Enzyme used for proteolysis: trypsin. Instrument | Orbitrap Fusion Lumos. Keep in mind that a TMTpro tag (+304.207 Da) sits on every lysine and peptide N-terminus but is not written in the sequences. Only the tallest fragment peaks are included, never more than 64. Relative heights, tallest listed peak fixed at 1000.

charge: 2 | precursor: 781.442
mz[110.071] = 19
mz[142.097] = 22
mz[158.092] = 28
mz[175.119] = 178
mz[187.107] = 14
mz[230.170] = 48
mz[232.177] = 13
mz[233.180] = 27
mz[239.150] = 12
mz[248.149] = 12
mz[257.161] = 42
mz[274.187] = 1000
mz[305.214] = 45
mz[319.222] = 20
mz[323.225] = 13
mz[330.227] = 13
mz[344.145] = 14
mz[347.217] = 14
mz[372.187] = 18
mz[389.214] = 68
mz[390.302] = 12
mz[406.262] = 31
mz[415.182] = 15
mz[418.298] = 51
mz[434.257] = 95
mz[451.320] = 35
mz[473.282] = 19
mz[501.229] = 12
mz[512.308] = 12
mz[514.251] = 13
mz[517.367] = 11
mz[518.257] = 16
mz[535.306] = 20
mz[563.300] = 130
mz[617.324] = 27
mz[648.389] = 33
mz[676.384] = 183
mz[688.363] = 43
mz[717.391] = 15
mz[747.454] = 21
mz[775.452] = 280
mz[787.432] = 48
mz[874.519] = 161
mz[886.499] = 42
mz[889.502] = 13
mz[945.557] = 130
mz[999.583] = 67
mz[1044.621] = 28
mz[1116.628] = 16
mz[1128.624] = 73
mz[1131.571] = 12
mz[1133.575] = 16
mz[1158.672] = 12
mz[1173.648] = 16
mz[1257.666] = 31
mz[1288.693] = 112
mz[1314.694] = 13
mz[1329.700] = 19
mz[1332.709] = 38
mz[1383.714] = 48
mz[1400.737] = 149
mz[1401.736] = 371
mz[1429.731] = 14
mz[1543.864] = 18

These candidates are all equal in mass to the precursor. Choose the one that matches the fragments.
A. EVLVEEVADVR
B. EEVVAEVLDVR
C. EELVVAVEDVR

Candidate C.

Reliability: 99%
Marked peaks:
mz,ion
158.09,y1-NH3
175.12,y1
257.16,y2-NH3
274.19,y2
305.21,whole tag
344.15,int. VED
372.19,y3-NH3
389.21,y3
406.26,a1
415.18,int. AVED
434.26,b1
501.23,y4-NH3
518.26,y4
535.31,a2
563.30,b2
617.32,y5
648.39,a3
676.38,b3
688.36,y6
747.45,a4
775.45,b4
787.43,y7
874.52,b5
886.50,y8
945.56,b6
999.58,y9
1044.62,b7
1128.62,y10
1288.69,b9